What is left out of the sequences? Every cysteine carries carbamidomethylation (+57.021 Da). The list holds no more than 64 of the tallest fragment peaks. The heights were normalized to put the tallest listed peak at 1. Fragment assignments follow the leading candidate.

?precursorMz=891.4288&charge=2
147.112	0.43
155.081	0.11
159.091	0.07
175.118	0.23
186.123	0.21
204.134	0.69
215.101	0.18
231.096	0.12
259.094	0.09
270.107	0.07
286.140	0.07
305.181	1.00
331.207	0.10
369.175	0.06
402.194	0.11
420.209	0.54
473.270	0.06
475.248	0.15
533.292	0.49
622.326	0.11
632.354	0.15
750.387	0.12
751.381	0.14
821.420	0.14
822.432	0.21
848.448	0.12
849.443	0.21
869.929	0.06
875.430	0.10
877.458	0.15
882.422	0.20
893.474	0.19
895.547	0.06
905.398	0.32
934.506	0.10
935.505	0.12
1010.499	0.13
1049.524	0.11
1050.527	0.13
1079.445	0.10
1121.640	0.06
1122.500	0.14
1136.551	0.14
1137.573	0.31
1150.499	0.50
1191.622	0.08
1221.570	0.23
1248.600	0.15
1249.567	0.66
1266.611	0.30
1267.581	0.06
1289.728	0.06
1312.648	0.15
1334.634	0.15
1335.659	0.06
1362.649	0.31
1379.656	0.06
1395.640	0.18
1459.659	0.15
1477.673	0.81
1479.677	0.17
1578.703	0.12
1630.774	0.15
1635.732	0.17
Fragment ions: y(1) +K at 147.112 | y(2) +G at 204.134 | y(3) +T at 305.181 | y(4) +D at 420.209 | y(5) +L at 533.292 | y(6) +V at 632.354 | y(9) +SSA at 877.458 | b(2) +EE at 259.094 | b(7) at 905.398 | b(10) +SSA at 1150.499 | b(11) +V at 1249.567 | b(12) +L at 1362.649 | b(13) +D at 1477.673 | b(15) +TG at 1635.732 | y(2)-H2O at 186.123 | y(4)-H2O at 402.194 | b(13)-H2O at 1459.659 | a(2) at 231.096 | a(10) at 1122.500 | a(11) at 1221.570 | p-H2O(2+) at 882.422
Candidate peptides: {"EEFDRLDSSAVLDTGK": "99%"}
PTMs: none; Chemical formula: C75H120N20O30; Error: -2.7 ppm; Share of listed intensity explained: 58%; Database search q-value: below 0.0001; Neutral mass: 1780.843 Da; Residues whose order the peaks leave open: F3-D7, S8-A10

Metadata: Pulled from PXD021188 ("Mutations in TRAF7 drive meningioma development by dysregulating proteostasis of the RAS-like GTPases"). Organism(s): Homo sapiens. The sample: material: primary meningeal cells; extract: tryptic digest, total proteome. Protease: trypsin. The experiment used Q Exactive HF as its mass spectrometer.